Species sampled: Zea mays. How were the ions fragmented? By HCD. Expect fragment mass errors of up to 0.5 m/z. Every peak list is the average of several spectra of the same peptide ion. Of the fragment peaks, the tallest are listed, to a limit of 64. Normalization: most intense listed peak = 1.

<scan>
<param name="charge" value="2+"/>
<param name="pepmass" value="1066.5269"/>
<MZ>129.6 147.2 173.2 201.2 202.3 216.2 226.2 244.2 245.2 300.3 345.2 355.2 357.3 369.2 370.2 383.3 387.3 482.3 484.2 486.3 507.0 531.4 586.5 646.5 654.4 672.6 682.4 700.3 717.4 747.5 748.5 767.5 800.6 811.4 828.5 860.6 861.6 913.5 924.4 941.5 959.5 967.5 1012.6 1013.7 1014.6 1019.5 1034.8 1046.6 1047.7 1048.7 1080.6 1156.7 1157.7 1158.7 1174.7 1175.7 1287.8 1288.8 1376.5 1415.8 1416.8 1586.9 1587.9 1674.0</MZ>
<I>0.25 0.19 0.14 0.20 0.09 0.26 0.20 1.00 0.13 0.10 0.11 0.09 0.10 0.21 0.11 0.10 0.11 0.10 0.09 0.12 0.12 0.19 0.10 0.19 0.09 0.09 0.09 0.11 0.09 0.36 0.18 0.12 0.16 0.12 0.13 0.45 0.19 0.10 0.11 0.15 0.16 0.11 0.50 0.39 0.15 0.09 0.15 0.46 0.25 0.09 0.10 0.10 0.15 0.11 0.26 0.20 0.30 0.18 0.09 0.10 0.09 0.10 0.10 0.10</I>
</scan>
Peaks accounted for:
244.2	y2
1046.6	y10
860.6	y8
747.5	y7
1287.8	y12
216.2	b2
1174.7	y11
1047.7	y10 iso1
1175.7	y11 iso1
226.2	y2-H2O
861.6	y8 iso1
531.4	y5
646.5	y6
147.2	y1
1288.8	y12 iso1
748.5	y7 iso1
959.5	y9
1157.7	y11-NH3
941.5	b9-NH3 or y9-H2O
700.3	b7-NH3
345.2	b3
1158.7	y11-NH3 iso1
1586.9	y15
357.3	y3
1415.8	y13
1156.7	y11-H2O
1674.0	y16
1587.9	y15 iso1
717.4	b7
1416.8	y13 iso1
Putative peptide: SQENSGNQLQSVLTDSSIPK
Reliability: 0.99
PTMs: none
Calculated monoisotopic mass: 2131.0393 Da
Explained intensity: 58%
Bond coverage: 16 of 19
Order not fixed by the main ion series: S1-Q2, G6-N7